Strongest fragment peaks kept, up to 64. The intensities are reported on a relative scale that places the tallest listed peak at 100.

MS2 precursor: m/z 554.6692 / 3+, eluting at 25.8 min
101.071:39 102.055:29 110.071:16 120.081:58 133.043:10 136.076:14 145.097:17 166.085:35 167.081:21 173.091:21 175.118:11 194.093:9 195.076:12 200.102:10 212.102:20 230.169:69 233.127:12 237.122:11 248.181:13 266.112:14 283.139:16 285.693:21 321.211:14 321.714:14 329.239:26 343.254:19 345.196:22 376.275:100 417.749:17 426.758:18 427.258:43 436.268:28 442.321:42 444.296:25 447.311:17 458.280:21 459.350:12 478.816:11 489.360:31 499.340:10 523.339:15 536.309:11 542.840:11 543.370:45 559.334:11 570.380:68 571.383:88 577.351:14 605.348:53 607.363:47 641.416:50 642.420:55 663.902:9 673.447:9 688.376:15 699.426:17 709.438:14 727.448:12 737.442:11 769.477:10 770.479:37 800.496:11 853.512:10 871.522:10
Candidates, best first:
- [+229.1629]-LTVPSTPTM[+15.9949]LK[+229.1629], almost certain
Mods: a TMT 6/10/11-plex tag on the N-terminus, oxidation on M9 and a TMT 6/10/11-plex tag on K11; Calculated monoisotopic mass: 1660.9839 Da; Mass error: +1.1 ppm; Neutral mass: 1660.986 Da; Residues whose order the peaks leave open: P4-S5, T8-M9
Peak annotations:
m/z 376.275: y1+
m/z 489.360: y2+
m/z 737.442: y4+
m/z 417.749: y5++
m/z 343.254: b1+
m/z 444.296: b2+
m/z 543.370: b3+
m/z 727.448: b5+
m/z 673.447: y4-CH4SO+
m/z 709.438: b5-H2O+
m/z 230.169: tag ion

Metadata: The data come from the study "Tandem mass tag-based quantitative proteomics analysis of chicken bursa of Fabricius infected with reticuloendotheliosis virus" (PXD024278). The sample comes from Gallus gallus. Recorded for this sample: strain: specific-pathogen-free chicken; material: bursa of Fabricius; fraction: 5. Digestion protease: trypsin. For these measurements the instrument was Q Exactive Plus and fragmentation was done by HCD.